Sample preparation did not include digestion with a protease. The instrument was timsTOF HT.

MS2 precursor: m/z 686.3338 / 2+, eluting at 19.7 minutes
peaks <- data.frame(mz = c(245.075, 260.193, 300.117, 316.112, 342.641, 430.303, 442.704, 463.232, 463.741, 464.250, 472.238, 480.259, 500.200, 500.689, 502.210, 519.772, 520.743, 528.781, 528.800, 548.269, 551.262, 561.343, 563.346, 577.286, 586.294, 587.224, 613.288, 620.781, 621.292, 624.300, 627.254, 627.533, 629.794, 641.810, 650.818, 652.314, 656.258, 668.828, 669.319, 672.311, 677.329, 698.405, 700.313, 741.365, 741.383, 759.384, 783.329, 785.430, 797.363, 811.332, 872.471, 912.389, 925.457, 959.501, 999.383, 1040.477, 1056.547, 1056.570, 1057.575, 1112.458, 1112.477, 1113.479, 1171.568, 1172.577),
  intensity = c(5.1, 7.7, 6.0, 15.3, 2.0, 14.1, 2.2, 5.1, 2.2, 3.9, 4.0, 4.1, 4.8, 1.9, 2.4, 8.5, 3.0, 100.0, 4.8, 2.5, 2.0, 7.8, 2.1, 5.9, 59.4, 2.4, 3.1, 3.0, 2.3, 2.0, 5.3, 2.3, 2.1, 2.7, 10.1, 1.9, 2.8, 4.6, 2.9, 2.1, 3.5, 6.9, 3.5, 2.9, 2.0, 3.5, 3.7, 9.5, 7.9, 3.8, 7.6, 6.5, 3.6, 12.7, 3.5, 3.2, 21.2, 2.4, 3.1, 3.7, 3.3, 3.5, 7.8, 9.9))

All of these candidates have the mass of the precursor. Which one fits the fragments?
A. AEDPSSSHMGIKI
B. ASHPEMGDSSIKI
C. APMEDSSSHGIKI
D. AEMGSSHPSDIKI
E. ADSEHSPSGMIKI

A
Looking at matched b and y ions, we get 20 for A, 6 for B, 8 for C, 8 for D and 8 for E.

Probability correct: 99%
Fragment matches: y2 (260.193), b3 (316.112), y4 (430.303), y9++ (480.259), b5 (500.200), y10-H2O++ (519.772), y10++ (528.781), y5 (561.343), y11-H2O++ (577.286), y11++ (586.294), b6 (587.224), b12++ (620.781), PSSSHM internal (627.254), y12-H2O++ (641.810), y12++ (650.818), b7-H2O (656.258), precursor-H2O++ (677.329), y6 (698.405), a8 (783.329), y7 (785.430), b8 (811.332), y8 (872.471), y9 (959.501), b10 (999.383), y10 (1056.547), b11 (1112.477), b11 isotope (1113.479), y11 (1171.568), y11 isotope (1172.577)